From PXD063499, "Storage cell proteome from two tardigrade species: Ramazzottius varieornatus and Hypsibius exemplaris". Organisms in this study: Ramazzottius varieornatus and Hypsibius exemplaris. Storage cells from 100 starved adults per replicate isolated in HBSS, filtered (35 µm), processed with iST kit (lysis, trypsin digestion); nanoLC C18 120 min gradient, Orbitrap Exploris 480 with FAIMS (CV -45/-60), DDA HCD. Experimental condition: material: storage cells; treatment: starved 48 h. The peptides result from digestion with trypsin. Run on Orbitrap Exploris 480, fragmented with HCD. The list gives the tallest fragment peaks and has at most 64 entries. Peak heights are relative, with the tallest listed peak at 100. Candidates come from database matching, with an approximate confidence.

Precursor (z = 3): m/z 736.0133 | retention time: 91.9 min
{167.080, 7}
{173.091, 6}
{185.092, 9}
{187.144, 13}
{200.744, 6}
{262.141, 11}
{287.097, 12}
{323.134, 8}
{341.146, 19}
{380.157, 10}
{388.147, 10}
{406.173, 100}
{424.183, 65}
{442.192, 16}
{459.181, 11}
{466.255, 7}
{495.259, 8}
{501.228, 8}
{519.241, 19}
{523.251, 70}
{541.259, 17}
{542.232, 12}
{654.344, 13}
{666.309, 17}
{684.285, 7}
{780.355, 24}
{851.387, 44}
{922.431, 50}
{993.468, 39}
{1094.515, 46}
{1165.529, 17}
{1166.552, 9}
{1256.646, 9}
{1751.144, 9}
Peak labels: y2 +DK at 262.14, y5 +GAE at 519.24, y6 +F at 666.31, y7 +N at 780.36, y8 +A at 851.39, y9 +A at 922.43, y10 +A at 993.47, y11 +T at 1094.52, y12 +A at 1165.53, b4 at 341.15, b5 +T at 442.19, b6 +V at 541.26, b7 +I at 654.34, y5-H2O at 501.23, b4-H2O at 323.13, b5-H2O at 424.18, b6-H2O at 523.25, int AT at 173.09, int GGGD at 287.10
Candidate sequences:
  (pyro)-QGATTVIGGGDTATAAANFGAEDK | near certain
Elemental formula: C92H144N26O37 | Calculated monoisotopic mass: 2205.0186 Da | Mass error: -0.2 ppm | Matched intensity: 69% | Bonds covered: 13 of 23 | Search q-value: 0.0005 | Residues whose order the peaks leave open: Q1-T4, G8-T12, G20-E22, D23-K24